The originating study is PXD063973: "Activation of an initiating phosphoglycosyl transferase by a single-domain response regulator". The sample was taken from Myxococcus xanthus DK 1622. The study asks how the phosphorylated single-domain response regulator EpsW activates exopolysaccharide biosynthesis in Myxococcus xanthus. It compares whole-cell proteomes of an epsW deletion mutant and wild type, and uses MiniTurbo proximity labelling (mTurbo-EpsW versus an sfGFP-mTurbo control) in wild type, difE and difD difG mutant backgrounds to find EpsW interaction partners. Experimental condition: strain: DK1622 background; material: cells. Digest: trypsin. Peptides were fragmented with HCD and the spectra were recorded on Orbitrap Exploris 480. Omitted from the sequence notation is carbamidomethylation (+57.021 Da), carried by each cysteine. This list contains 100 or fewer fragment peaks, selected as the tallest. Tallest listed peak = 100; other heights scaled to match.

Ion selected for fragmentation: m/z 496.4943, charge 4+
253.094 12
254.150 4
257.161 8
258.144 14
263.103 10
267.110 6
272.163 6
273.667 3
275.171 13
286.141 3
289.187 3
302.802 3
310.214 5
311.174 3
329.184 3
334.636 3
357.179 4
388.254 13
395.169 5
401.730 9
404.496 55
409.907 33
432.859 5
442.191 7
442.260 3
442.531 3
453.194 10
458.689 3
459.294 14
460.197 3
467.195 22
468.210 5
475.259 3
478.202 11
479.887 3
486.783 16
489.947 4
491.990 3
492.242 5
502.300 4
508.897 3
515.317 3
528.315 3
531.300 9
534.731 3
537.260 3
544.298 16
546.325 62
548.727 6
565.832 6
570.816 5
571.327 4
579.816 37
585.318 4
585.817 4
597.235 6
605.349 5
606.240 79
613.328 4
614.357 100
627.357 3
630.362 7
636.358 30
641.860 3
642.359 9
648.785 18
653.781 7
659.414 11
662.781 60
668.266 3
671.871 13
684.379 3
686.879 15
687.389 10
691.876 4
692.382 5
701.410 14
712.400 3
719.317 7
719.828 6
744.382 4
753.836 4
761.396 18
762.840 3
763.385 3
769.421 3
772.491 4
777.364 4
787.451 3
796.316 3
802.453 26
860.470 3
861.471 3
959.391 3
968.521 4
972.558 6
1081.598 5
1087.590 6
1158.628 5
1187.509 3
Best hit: HDKDGDQHYDLLSALQK, probability 0.99
Error: -0.6 ppm
Explained intensity: 45%
Order not shown by the fragments: H1-D2, K3-D4, G5-D6, Q16-K17
Labelled peaks: 606.240 = b10^2+, 546.325 = y5, 662.781 = b11^2+, 404.496 = b10^3+, 467.195 = b8^2+, 459.294 = y4, 258.144 = y2-NH3, 388.254 = y3, 275.171 = y2, 253.094 = b2, 659.414 = y6, 478.202 = b4-H2O, 257.161 = y2-H2O, 442.191 = b11^3+, 719.317 = b12^2+, 653.781 = b11-H2O^2+, 272.163 = int(LSA), 548.727 = b9^2+, 597.235 = b10-H2O^2+, 492.242 = precursor-NH3^4+, 585.817 = y10-NH3^2+, 585.318 = y10-H2O^2+, 753.836 = b13-H2O^2+, 772.491 = y7, 744.382 = y13^2+, 254.150 = int(LSA-H2O), 491.990 = precursor-H2O^4+, 796.316 = b7, 334.636 = b6^2+, 668.266 = b6, 442.260 = y4-NH3, 273.667 = y5^2+, 458.689 = b8-NH3^2+, 479.887 = b12^3+, 528.315 = y5-H2O, 508.897 = b13^3+, 762.840 = b13^2+